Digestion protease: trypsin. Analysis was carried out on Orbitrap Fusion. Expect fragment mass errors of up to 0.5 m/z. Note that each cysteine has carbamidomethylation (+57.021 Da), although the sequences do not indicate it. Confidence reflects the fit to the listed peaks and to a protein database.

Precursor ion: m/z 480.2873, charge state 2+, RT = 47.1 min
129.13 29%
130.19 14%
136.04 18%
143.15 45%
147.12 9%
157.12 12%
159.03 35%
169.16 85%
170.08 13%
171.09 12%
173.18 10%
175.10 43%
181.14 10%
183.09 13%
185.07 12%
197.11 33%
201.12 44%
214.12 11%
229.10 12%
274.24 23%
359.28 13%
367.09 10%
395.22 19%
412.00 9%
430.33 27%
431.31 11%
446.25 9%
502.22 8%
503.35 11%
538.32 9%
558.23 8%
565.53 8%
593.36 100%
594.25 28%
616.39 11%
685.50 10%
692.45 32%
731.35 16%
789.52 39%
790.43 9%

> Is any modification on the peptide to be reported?
The answer is no.

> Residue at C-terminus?
Arginine, symbol R.

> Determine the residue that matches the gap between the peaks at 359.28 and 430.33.
The gap is 71.05, which matches alanine (A), residue mass 71.04.

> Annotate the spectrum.
175.10 → y1
359.28 → y3
430.33 → y4
593.36 → y5
692.45 → y6
789.52 → y7
157.12 → y1-H2O
143.15 → a2
136.04 → imm. Y
431.31 → y4 isotope
594.25 → y5 isotope
790.43 → y7 isotope

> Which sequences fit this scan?
AVPVYAALR
Posterior probability: 99%
Runners-up: none

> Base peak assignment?
The annotation at m/z 593.36 is y5, which stands for the last 5 residues (YAALR), charge 1+.

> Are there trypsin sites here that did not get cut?
There are none.

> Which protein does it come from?
Pyridoxal-dependent decarboxylase (MSMEI_3426, I7GBI6), residues 343 to 351.

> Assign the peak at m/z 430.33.
The signal at m/z 430.33 is annotated y4: the last 4 residues (AALR), charge 1+.